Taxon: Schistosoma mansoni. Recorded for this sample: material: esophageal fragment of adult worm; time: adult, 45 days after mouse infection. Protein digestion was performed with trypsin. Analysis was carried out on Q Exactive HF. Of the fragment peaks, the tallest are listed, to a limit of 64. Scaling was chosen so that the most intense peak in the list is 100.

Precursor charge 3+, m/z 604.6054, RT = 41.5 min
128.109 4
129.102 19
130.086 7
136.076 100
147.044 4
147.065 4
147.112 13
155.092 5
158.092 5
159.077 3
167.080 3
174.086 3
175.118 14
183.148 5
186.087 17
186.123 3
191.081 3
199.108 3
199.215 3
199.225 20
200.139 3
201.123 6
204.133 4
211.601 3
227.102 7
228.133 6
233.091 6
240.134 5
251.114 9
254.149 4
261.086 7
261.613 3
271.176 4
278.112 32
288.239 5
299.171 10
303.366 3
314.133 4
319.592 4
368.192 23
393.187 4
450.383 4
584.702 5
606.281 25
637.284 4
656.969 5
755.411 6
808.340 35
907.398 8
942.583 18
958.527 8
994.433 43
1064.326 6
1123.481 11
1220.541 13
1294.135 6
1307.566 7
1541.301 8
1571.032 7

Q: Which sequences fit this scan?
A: YNINSPESVSDHMYR (near certain, 99%)

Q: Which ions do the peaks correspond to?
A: y(1) = 175.118, y(4) = 606.281, y(6) = 808.340, y(7) = 907.398, y(8) = 994.433, y(9) = 1123.481, y(10) = 1220.541, y(11) = 1307.566, b(2) = 278.112, y(1)-NH3 = 158.092, b(2)-NH3 = 261.086, int PE-CO = 199.108, int NI-CO = 200.139, int PE = 227.102, int NI = 228.133, int SPE = 314.133, Y immonium = 136.076

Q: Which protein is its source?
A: 5'-deoxynucleotidase HDDC2 (A0A5K4EZX9), residues 27 to 41.

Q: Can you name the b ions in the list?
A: b2.

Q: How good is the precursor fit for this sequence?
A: Expected m/z 604.6054; deviation 0.0 ppm.